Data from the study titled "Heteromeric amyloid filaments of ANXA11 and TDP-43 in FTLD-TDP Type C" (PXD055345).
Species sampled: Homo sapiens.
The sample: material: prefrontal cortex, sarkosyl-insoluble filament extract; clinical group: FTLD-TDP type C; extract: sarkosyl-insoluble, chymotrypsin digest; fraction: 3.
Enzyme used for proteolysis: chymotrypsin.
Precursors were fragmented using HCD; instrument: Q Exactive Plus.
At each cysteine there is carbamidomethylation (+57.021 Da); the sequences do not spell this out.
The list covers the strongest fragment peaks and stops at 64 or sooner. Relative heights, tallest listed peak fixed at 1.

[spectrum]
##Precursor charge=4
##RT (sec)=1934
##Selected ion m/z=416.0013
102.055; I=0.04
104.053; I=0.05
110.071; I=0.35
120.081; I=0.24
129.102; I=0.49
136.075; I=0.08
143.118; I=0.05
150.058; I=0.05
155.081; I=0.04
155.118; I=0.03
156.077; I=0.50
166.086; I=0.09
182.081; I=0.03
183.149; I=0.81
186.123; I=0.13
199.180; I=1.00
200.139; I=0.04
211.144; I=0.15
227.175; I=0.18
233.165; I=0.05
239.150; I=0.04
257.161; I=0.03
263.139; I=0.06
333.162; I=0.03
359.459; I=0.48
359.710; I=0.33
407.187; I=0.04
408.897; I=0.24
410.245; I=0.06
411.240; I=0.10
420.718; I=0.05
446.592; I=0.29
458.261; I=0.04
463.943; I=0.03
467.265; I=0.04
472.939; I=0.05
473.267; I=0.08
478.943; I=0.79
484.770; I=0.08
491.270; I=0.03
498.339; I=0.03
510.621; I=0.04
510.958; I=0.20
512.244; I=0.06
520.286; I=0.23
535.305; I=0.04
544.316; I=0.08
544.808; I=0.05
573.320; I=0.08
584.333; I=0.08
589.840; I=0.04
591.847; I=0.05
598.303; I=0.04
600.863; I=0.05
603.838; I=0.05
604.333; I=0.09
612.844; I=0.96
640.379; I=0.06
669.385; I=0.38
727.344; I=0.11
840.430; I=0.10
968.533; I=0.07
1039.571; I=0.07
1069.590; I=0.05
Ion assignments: {"156.077": "y1", "598.303": "y5", "727.344": "y6", "840.430": "y7", "420.718": "y7^2", "968.533": "y8", "484.770": "y8^2", "1039.571": "y9", "520.286": "y9^2", "584.333": "y10^2", "612.844": "y11^2", "408.897": "y11^3", "669.385": "y12^2", "446.592": "y12^3", "478.943": "y13^3", "359.459": "y13^4", "227.175": "b2", "603.838": "y11-H2O^2", "604.333": "y11-NH3^2", "199.180": "a2", "183.149": "int(IP-CO)", "186.123": "int(GK)", "200.139": "int(KA)", "211.144": "int(IP)", "257.161": "int(GKA)", "102.055": "imm E", "110.071": "imm H", "359.710": "y13^4 iso1"}
Best candidate: LIPIGKAKIERQGTH [near certain]
Modified residues: none | Monoisotopic mass: 1659.9784 Da | Precursor mass error: -1.4 ppm | Bond coverage: 10 of 14 | Source protein: Pyruvate dehydrogenase E1 component subunit beta, mitochondrial (PDHB, P11177) | Position in protein: 222-236 | Specificity: one end was not made by the enzyme